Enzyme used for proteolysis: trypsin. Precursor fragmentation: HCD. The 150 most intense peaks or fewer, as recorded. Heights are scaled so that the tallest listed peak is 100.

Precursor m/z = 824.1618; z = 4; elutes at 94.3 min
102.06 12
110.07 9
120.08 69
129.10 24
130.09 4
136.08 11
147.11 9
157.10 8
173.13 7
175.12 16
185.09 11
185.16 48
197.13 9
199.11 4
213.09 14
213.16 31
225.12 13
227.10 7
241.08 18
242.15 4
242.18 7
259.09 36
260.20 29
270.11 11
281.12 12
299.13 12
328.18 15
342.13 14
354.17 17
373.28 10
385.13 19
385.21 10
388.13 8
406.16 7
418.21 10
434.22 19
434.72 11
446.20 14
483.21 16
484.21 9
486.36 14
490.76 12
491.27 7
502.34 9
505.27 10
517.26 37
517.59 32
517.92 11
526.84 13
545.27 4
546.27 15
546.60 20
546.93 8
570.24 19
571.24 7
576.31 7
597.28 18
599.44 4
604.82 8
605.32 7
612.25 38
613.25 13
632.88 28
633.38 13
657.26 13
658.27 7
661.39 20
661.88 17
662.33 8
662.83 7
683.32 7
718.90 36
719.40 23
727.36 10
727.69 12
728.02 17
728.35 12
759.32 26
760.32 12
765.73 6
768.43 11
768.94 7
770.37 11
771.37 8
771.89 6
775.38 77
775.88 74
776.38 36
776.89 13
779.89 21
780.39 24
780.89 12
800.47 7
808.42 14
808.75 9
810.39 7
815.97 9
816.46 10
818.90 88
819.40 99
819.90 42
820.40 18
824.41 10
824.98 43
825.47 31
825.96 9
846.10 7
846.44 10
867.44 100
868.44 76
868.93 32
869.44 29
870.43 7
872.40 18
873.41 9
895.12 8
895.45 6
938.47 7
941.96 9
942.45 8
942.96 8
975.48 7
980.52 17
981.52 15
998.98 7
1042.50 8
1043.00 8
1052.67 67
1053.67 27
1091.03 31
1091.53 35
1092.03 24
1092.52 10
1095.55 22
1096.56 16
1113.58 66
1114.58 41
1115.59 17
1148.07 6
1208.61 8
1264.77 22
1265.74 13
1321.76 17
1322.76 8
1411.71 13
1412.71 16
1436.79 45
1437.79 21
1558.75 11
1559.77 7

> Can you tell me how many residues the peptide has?
The peptide has 29 residues.

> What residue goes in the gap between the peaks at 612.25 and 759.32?
The gap equals 147.07 and corresponds to phenylalanine (F), which has a residue mass of 147.07.

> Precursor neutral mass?
The neutral mass is 3292.618 Da, from (m/z − 1.00728) × 4.

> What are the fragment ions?
102.06,E immonium
110.07,H immonium
120.08,F immonium
157.10,PS-CO internal
175.12,y1
185.09,PS internal
197.13,a2
199.11,PE-CO internal
225.12,b2
227.10,PE internal
241.08,EE-H2O internal
242.18,LK internal
259.09,EE internal
281.12,PSN-H2O internal
299.13,PSN internal
342.13,PED internal
354.17,b3
388.13,EEE internal
406.16,EEF internal
434.22,y8^2
434.72,y8^2 isotope
446.20,PSNF internal
483.21,b4
490.76,y9^2
491.27,y9^2 isotope
502.34,FLKI internal
505.27,y4
517.26,y14^3
517.59,y14^3 isotope
517.92,y14^3 2nd isotope
545.27,PSNFV internal
546.27,y15^3
546.60,y15^3 isotope
546.93,y15^3 2nd isotope
570.24,PEDLD internal
571.24,PEDLD internal isotope
576.31,y5
604.82,y11^2
605.32,y11^2 isotope
612.25,b5
613.25,b5 isotope
662.33,y12^2
683.32,PEDLDI internal
759.32,b6
760.32,b6 isotope
775.38,y14^2
775.88,y14^2 isotope
776.38,y14^2 2nd isotope
776.89,y14^2 3rd isotope
779.89,b13^2
780.39,b13^2 isotope
780.89,b13^2 2nd isotope
818.90,y15^2
819.40,y15^2 isotope
819.90,y15^2 2nd isotope
820.40,y15^2 3rd isotope
867.44,y8
868.44,y8 isotope
869.44,y8 2nd isotope
872.40,b7
873.41,b7 isotope
941.96,y17^2
980.52,y9
981.52,y9 isotope
998.98,y18^2
1042.50,y19^2
1043.00,y19^2 isotope
1091.03,y20^2
1091.53,y20^2 isotope
1092.03,y20^2 2nd isotope
1092.52,y20^2 3rd isotope
1095.55,y10
1096.56,y10 isotope
1113.58,b9
1114.58,b9 isotope
1411.71,b12
1412.71,b12 isotope

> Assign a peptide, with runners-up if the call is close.
[Gln->pyro-Glu]-QLEEEFLKIPSNFVSPEDLDIPGHASKDR (0.99)
Further peaks fit a co-eluting peptide: IVDGPDPENIILILK (2+, m/z 824.98): y1 147.11, b2 213.16, y2 260.20, b3 328.18, y3 373.28, b4 385.21, y4 486.36, b6 597.28, y5 599.44, y9 1052.67, y12 1321.76, y13 1436.79